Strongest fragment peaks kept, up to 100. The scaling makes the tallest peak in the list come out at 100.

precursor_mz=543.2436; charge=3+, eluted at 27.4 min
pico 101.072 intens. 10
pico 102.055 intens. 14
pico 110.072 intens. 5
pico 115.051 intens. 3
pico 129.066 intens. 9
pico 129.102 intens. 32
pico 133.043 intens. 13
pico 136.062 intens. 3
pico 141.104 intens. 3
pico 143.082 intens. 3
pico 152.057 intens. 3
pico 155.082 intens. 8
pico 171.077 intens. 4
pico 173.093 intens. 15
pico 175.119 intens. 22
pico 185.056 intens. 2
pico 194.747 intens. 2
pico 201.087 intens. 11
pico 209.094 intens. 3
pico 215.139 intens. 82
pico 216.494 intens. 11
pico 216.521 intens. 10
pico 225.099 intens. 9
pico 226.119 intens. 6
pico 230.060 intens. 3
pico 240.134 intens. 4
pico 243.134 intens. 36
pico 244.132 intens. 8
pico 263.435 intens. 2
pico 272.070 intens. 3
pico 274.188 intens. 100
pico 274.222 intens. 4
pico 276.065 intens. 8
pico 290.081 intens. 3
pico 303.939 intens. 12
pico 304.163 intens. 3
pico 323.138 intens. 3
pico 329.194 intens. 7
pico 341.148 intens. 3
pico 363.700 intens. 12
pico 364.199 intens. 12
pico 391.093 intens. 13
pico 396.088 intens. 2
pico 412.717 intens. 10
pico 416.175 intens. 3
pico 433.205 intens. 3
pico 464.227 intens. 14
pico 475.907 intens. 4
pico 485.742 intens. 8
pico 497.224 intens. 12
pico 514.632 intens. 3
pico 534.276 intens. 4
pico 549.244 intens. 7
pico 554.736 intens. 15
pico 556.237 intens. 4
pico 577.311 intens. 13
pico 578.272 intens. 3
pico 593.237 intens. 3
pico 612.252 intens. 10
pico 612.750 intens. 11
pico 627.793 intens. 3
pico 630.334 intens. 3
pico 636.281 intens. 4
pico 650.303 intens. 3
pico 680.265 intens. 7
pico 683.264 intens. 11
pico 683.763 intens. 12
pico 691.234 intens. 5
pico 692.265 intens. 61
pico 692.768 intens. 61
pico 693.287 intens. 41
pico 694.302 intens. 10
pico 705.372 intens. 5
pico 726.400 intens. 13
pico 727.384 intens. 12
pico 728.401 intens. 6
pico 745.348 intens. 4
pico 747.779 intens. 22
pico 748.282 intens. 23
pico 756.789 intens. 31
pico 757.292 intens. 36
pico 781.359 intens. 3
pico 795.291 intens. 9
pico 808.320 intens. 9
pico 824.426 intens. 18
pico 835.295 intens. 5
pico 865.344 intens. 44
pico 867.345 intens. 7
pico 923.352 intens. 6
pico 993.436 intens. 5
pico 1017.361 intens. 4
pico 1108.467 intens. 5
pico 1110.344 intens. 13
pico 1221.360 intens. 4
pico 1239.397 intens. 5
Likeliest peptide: SHPAAIQQDSC[Carbamidomethyl]EER (90%)
Mods: carbamidomethylation on C11
Chemical formula: C64H102N22O26S
Mass error: +2.0 ppm
Intensity explained: 12%
Bonds covered: 10 of 13
Protein: Protein Niban 1 (Niban1, Q3UW53)
Protein positions: 746-759
Neutral mass: 1626.709 Da
Specificity: one end was not made by the enzyme
Order taken from the database: S1-H2, P3-A5
Fragment annotation:
101.07	imm Q
102.06	imm E
110.07	imm H
133.04	imm C(cam)
175.12	y1
225.10	b2
304.16	y2
416.18	y3-NH3
433.21	y3
464.23	b5
577.31	b6
593.24	y4
680.27	y5
705.37	b7
795.29	y6
923.35	y7

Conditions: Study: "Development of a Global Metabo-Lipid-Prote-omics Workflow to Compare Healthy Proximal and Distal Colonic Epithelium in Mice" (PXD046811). In terms of species, the sample is from Mus musculus. Conditions of this sample: genotype: wild type; health: healthy. The proteins were cleaved with trypsin. The peptide ions were fragmented by HCD; the mass spectrometer was Q Exactive HF-X.